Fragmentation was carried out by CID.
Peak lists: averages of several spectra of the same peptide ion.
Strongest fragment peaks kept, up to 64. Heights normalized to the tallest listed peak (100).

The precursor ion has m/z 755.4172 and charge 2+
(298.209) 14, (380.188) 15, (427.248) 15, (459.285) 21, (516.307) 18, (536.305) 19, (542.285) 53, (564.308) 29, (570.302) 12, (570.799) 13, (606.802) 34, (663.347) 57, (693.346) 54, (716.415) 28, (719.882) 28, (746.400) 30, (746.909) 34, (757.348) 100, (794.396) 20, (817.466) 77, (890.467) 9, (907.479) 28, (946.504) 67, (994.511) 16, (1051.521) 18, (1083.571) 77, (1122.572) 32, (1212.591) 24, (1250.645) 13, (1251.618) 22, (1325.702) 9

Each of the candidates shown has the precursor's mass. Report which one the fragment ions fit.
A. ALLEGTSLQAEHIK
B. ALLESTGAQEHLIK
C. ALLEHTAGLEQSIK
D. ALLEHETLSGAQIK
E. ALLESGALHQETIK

Candidate D. Matched ions (b and y): 10 for A, 10 for B, 12 for C, 22 for D and 10 for E.

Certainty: high
Peak assignments:
b3 298.209
internal LEH 380.188
b4 427.248
y4 459.285
y5 516.307
a5 536.305
y10^2 542.285
b5 564.308
y11^2 606.802
y12^2 663.347
b6 693.346
y7 716.415
y13^2 719.882
p-18^2 746.400
p-17^2 746.909
b7 794.396
y8 817.466
b8 907.479
y9 946.504
b9 994.511
b10 1051.521
y10 1083.571
b11 1122.572
y11 1212.591
b12 1250.645
y12 1325.702